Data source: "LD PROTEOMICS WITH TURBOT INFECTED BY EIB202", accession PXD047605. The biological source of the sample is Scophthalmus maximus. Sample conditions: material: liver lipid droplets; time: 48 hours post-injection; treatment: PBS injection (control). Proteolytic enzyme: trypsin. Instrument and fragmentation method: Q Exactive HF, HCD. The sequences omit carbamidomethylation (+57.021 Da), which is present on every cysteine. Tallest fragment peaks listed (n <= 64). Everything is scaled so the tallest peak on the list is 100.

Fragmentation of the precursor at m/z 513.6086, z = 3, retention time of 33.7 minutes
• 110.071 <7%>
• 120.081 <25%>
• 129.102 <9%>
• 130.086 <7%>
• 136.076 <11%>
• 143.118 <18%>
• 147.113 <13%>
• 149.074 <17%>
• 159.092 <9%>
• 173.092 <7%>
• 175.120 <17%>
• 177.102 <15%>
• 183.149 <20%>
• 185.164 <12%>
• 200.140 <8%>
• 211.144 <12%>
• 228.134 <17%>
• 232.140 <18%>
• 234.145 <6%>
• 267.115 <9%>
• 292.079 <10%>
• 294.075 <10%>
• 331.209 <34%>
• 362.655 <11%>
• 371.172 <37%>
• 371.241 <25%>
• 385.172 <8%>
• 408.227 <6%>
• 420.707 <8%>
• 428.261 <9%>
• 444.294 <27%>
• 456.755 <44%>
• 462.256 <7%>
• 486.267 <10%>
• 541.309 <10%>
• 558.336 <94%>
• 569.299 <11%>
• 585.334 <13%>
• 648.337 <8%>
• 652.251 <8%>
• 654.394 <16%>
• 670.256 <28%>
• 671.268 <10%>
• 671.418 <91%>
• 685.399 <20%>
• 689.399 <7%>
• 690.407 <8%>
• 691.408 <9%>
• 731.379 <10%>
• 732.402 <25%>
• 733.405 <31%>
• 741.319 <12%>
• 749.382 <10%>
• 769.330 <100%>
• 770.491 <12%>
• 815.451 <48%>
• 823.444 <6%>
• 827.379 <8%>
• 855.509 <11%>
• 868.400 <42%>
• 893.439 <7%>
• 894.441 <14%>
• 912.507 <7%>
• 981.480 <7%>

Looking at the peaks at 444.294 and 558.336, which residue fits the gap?
The match is asparagine (N): gap 114.042, residue mass 114.043.

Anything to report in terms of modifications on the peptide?
No, nothing to report.

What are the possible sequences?
AMEHSNVVINLVGR
Posterior probability: 0.99

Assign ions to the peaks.
110.071 imm(H)
175.120 y1
200.140 internal-IN-CO
228.134 internal-IN
232.140 y2
331.209 y3
385.172 b7++
444.294 y4
541.309 y5-NH3
558.336 y5
652.251 b6-H2O
654.394 y6-NH3
670.256 b6
671.418 y6
769.330 b7
770.491 y7
868.400 b8
981.480 b9
Likely co-fragmented peptide: MCFVDPVR, 2+, precursor 512.24. Ions: b2 292.079, y3 371.241, y4 486.267, y5 585.334, y6 732.402